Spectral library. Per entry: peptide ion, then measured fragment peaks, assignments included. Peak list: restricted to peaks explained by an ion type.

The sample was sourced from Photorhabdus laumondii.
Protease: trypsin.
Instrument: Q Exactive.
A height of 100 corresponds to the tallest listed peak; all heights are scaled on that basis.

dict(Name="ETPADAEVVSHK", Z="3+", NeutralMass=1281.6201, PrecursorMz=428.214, peak_list=[(102.056,44,"a1"),(110.072,51,"imm H"),(129.103,29,"y1-H2O"),(130.086,13,"y1-NH3"),(141.102,52,"internal PA-CO"),(147.113,25,"y1"),(159.076,8,"internal AD-CO"),(169.097,46,"internal PA"),(187.072,13,"internal AD"),(201.087,6,"internal AE"),(203.103,51,"a2"),(213.087,44,"b2-H2O"),(225.098,27,"internal SH"),(231.098,21,"b2"),(235.640,20,"y4²⁺"),(258.108,6,"internal ADA"),(266.161,13,"y2-H2O"),(284.124,59,"internal PAD"),(284.172,27,"y2"),(306.156,6,"internal VSH-H2O"),(316.114,7,"internal DAE"),(324.167,7,"internal VSH"),(340.690,6,"y6-H2O²⁺"),(351.518,61,"y10³⁺"),(353.194,9,"y3-H2O"),(355.162,39,"internal PADA"),(371.204,80,"y3"),(385.218,6,"y7²⁺"),(442.727,13,"y8²⁺"),(452.263,7,"y4-H2O"),(470.273,79,"y4"),(478.249,20,"y9²⁺"),(484.204,67,"internal PADAE"),(517.768,14,"y10-H2O²⁺"),(526.773,100,"y10²⁺"),(567.238,5,"b6-H2O"),(569.341,37,"y5"),(583.273,25,"internal PADAEV"),(680.372,5,"y6-H2O"),(698.382,17,"y6"),(769.422,20,"y7"),(866.431,7,"y8-H2O"),(884.448,45,"y8"),(955.485,36,"y9")])
Confidence: 99%

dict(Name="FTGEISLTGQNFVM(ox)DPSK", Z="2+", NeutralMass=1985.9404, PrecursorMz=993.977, peak_list=[(147.113,13,"y1"),(187.072,20,"internal GE"),(221.129,29,"a2"),(243.134,13,"internal EI"),(249.124,50,"b2"),(288.120,44,"internal TGE"),(300.155,23,"internal GEI"),(306.145,13,"b3"),(313.187,57,"y3-H2O"),(331.198,71,"y3"),(401.205,24,"internal TGEI"),(407.193,35,"a4"),(417.176,19,"b4-H2O"),(435.188,90,"b4"),(446.225,28,"y4"),(520.278,29,"a5"),(530.262,22,"b5-H2O"),(548.272,20,"b5"),(593.261,49,"y5"),(617.293,28,"b6-H2O"),(635.303,14,"b6"),(692.328,27,"y6"),(730.374,18,"b7-H2O"),(839.398,19,"y7"),(953.441,29,"y8"),(1074.521,37,"y10-CH4SO"),(1138.521,84,"y10"),(1175.571,43,"y11-CH4SO"),(1239.569,100,"y11"),(1352.655,37,"y12"),(1375.688,43,"y13-CH4SO"),(1439.687,87,"y13"),(1552.766,19,"y14")])
Confidence: 99%

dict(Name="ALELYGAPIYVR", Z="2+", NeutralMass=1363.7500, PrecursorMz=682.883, peak_list=[(102.055,6,"imm E"),(136.076,15,"imm Y"),(157.134,61,"a2"),(169.097,6,"internal AP"),(175.119,16,"y1"),(183.149,3,"internal PI-CO"),(185.129,82,"b2"),(211.144,3,"internal PI"),(215.139,12,"internal LE-CO"),(221.092,3,"internal YG"),(243.134,15,"internal LE"),(274.187,3,"y2"),(282.182,3,"internal API"),(286.176,3,"a3"),(292.130,3,"internal YGA"),(314.171,64,"b3"),(334.177,2,"internal LYG"),(356.218,4,"internal LEL"),(374.208,3,"internal PIY"),(388.186,7,"internal ELY-H2O"),(399.258,4,"a4"),(406.198,3,"internal ELY"),(420.227,3,"y3-NH3"),(427.256,9,"b4"),(437.251,4,"y3"),(630.360,4,"y5-NH3"),(647.388,52,"y5"),(718.426,13,"y6"),(775.446,100,"y7"),(938.510,84,"y8"),(1051.594,29,"y9"),(1180.638,12,"y10")])
Confidence: 99%

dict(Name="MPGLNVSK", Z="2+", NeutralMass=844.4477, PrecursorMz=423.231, peak_list=[(60.045,2,"imm S"),(70.066,30,"imm P"),(72.082,11,"imm V"),(84.081,5,"imm K-NH3"),(86.097,7,"imm L/I"),(104.053,100,"imm M"),(129.103,8,"y1-H2O"),(130.087,4,"y1-NH3"),(147.113,9,"y1"),(155.082,3,"internal PG"),(201.106,7,"a2"),(214.119,1,"internal NV"),(216.134,1,"y2-H2O"),(229.100,3,"b2"),(234.145,8,"y2"),(268.166,3,"internal PGL"),(285.156,4,"internal GLN"),(286.122,1,"b3"),(333.214,3,"y3"),(348.704,3,"y7-H2O²⁺"),(357.711,84,"y7²⁺"),(382.209,6,"internal PGLN"),(384.227,2,"internal GLNV"),(447.257,5,"y4"),(481.278,9,"internal PGLNV"),(560.341,3,"y5"),(568.308,2,"internal PGLNVS"),(599.355,1,"y6-H2O"),(617.363,24,"y6"),(696.404,2,"y7-H2O"),(697.391,1,"y7-NH3"),(714.415,39,"y7")])
Confidence: 99%

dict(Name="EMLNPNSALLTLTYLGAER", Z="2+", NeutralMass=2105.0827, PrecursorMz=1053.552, peak_list=[(175.119,9,"y1"),(184.108,4,"internal NP-CO"),(200.140,4,"internal LN-CO"),(212.103,19,"internal NP"),(228.135,26,"internal LN"),(233.096,25,"a2"),(243.080,5,"b2-H2O"),(261.091,47,"b2"),(281.124,5,"internal PNS-H2O"),(299.135,12,"internal PNS"),(304.162,4,"y2"),(356.164,14,"b3-H2O"),(359.175,4,"internal MLN"),(370.173,11,"internal PNSA"),(374.175,17,"b3"),(432.221,26,"y4"),(470.208,6,"b4-H2O"),(483.257,13,"internal PNSAL"),(488.217,12,"b4"),(545.305,16,"y5"),(596.340,8,"internal PNSALL"),(682.289,4,"b6-NH3"),(708.369,22,"y6"),(769.322,4,"b7-NH3"),(800.939,6,"y15-H2O²⁺"),(801.437,9,"y15-NH3²⁺"),(809.416,42,"y7"),(809.944,16,"y15²⁺"),(810.433,31,"y15²⁺ 13C"),(840.355,5,"b8-NH3"),(857.382,5,"b8"),(922.500,33,"y8"),(953.444,4,"b9-NH3"),(970.468,5,"b9"),(1023.549,75,"y9"),(1118.618,3,"y10-H2O"),(1136.633,63,"y10"),(1249.718,47,"y11"),(1320.756,27,"y12"),(1407.787,27,"y13"),(1521.833,12,"y14"),(1601.859,8,"y15-NH3"),(1618.885,100,"y15"),(1732.926,12,"y16")])
Confidence: 99%